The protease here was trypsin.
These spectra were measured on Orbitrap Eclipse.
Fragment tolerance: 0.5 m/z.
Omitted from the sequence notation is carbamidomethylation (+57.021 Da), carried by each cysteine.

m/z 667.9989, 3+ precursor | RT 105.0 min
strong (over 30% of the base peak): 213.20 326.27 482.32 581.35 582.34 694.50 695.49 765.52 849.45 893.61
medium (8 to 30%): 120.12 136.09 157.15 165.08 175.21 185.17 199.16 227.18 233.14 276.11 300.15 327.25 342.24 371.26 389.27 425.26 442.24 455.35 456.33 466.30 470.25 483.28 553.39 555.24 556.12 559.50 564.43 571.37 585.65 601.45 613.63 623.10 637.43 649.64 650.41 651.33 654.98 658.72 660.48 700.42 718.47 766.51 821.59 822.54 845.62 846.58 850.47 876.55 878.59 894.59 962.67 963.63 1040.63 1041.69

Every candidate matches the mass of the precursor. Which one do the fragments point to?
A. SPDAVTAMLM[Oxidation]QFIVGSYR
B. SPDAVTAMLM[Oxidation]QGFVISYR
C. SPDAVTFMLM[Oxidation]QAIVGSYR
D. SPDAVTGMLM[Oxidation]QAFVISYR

SPDAVTFMLM[Oxidation]QAIVGSYR, candidate C.

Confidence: good, 95%
Fragment annotation:
120.12	immonium F
136.09	immonium Y
157.15	a2 or y1-H2O
175.21	y1
185.17	b2
213.20	y3++
300.15	b3
371.26	b4
425.26	y3
470.25	b5
482.32	y4
483.28	y4 isotope
553.39	b6-H2O
555.24	b10++
571.37	b6
581.35	y5
582.34	y5 isotope
654.98	b12++
694.50	y6
695.49	y6 isotope
700.42	b7-H2O
718.47	b7
765.52	y7
766.51	y7 isotope
849.45	b8
850.47	b8 isotope
876.55	y8-NH3
893.61	y8
894.59	y8 isotope
962.67	b9
963.63	b9 isotope
1040.63	y9